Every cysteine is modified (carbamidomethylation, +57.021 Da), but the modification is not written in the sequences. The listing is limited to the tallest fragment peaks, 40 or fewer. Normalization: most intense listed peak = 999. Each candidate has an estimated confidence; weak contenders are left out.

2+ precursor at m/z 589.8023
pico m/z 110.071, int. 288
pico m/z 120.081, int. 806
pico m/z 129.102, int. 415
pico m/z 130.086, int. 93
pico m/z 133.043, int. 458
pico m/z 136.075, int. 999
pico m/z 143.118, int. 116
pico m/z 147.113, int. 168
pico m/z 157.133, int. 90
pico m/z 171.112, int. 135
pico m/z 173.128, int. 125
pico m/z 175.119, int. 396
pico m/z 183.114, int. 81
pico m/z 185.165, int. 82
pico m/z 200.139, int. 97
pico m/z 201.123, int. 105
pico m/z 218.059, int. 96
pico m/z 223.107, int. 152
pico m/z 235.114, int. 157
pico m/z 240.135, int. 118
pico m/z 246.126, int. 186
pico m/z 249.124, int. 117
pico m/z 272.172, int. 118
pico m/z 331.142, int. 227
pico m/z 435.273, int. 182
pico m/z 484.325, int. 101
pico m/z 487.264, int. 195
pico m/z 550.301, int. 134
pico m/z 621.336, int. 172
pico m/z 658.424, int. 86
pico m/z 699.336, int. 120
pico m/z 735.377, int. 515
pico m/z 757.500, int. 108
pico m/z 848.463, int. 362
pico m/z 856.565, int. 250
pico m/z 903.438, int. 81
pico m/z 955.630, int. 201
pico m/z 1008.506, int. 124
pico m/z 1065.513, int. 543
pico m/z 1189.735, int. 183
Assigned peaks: {"Imm-F": 120.081, "Imm-C(cam)": 133.043, "a2": 143.118, "b2": 171.112, "y1": 175.119, "int(GC)": 218.059, "b3": 331.142, "y3": 435.273, "y4": 550.301, "y5": 621.336, "y6": 735.377, "y7": 848.463, "y8": 1008.506, "y9": 1065.513}
Match: IGCLNADIFR
Est. probability: 99%
Close rivals: none
Modifications: only the fixed ones | Elemental formula: C51H83N15O15S | Precursor error: -1.1 ppm | Intensity explained: 48% | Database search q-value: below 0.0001 | Residues whose order the peaks leave open: I8-F9

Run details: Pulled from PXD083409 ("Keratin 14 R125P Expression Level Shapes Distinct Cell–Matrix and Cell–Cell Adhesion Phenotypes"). Material from Homo sapiens was analysed. Sample conditions: material: integrin adhesion complexes from keratinocytes; time: 72 h culture; extract: DTBP-crosslinked integrin adhesion complex isolation, in-gel trypsin digestion. The protease used was trypsin. Source instrument: Q Exactive HF.